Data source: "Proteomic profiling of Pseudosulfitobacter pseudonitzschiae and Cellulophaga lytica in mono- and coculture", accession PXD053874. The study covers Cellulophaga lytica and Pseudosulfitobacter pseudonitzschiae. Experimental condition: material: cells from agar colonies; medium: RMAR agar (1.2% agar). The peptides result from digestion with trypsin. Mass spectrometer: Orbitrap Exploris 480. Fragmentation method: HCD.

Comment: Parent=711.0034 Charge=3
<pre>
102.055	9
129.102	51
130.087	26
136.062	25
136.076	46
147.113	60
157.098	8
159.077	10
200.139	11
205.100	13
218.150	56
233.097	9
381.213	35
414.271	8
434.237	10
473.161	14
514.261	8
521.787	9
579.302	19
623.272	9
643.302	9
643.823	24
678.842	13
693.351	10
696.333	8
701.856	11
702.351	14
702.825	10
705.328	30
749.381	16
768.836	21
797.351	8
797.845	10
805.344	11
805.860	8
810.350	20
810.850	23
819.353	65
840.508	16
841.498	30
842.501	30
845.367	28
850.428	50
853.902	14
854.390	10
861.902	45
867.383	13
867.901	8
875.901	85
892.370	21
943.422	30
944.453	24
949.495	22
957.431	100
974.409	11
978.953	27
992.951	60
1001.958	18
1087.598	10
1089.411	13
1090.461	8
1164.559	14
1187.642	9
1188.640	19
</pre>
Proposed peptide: REVEESDEDRYQTIYAK (confidence 0.99)
Modifications: none
Theoretical neutral mass: 2129.9865 Da
Precursor mass error: +0.9 ppm
Cleavages seen: 11 of 16
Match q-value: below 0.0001
Source protein: S-adenosylmethionine:tRNA ribosyltransferase-isomerase (queA, F0RDQ5)
Position in protein: 162-178
Taxon: Cellulophaga lytica
Order taken from the database: R1-E4, S6-D7, Y11-Q12
Fragment annotation:
mz,ion
102.055,E immonium
129.102,y1-H2O
130.087,y1-NH3
136.076,Y immonium
147.113,y1
200.139,y2-H2O
218.150,y2
381.213,y3
514.261,b4
521.787,y8++
579.302,y9++
623.272,b10++
643.302,b5
643.823,y10++
705.328,parent-NH3+++
768.836,b12++
810.350,b13-H2O++
810.850,b13-NH3++
819.353,b13++
845.367,b7
867.383,b14-NH3++
875.901,b14++
957.431,b15++
974.409,b8
978.953,y16-H2O++
992.951,b16++